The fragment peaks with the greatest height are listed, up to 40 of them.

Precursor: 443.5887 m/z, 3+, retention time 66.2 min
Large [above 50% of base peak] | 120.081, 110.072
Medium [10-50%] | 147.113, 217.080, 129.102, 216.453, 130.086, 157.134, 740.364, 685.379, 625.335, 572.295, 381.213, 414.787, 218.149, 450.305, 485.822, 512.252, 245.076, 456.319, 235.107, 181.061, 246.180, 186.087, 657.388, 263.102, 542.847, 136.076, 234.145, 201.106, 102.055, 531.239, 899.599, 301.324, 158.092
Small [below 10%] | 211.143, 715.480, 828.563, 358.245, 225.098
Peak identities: y1 147.113 | y2 234.145 | y6 715.480 | y6²⁺ 358.245 | y7 828.563 | y7²⁺ 414.787 | y8 899.599 | y8²⁺ 450.305 | y9²⁺ 485.822 | y10²⁺ 542.847 | b2 245.076 | y1-H2O 129.102 | y1-NH3 130.086 | a2 217.080 | imm(E) 102.055
Ranked matches:
1. DENAALIRVISK, high
Chemical formula: C57H101N17O19
Intensity explained: 35%
Bond coverage: 7 of 11
Protein: Protein phosphatase 1 regulatory subunit 12C (Ppp1r12c, Q3UMT1)
Residues the ladder does not order: D1-E2, I7-I10

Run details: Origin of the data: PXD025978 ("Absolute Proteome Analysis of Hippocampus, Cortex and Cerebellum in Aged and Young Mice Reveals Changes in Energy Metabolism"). The sample originates from Mus musculus. Recorded for this sample: strain: C57BL/10J; extract: SDS lysate, MED FASP LysC and trypsin digest. Enzyme used for proteolysis: trypsin. Instrument: Q Exactive HF, HCD.